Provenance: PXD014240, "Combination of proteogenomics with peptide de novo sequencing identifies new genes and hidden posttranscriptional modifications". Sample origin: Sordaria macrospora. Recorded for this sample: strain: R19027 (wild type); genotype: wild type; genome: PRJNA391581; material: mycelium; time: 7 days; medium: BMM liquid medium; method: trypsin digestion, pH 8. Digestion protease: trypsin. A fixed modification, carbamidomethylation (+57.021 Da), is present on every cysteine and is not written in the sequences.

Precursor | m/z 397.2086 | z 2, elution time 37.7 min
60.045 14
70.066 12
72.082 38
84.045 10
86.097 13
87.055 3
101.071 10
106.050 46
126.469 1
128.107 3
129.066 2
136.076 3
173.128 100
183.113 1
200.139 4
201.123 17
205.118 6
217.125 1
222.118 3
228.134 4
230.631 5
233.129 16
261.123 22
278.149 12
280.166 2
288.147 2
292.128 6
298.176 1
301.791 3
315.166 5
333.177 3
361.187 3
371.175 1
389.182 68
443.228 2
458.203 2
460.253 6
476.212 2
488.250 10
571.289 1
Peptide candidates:
  QYPVSLS [more likely than not]
Peak annotations:
60.045 14 imm. S
70.066 12 imm. P
72.082 38 imm. V
84.045 10 imm. Q-NH3
86.097 13 imm. L/I
87.055 3 ?
101.071 10 a1
106.050 46 y1
126.469 1 ?
128.107 3 ?
129.066 2 ?
136.076 3 imm. Y
173.128 100 ?
183.113 1 ?
200.139 4 ?
201.123 17 y2-H2O
205.118 6 ?
217.125 1 ?
222.118 3 ?
228.134 4 ?
230.631 5 ?
233.129 16 int. YP-CO
261.123 22 int. YP
278.149 12 ?
280.166 2 ?
288.147 2 ?
292.128 6 b2
298.176 1 ?
301.791 3 ?
315.166 5 ?
333.177 3 ?
361.187 3 a3
371.175 1 b3-H2O
389.182 68 b3
443.228 2 ?
458.203 2 ?
460.253 6 a4
476.212 2 ?
488.250 10 b4
571.289 1 ?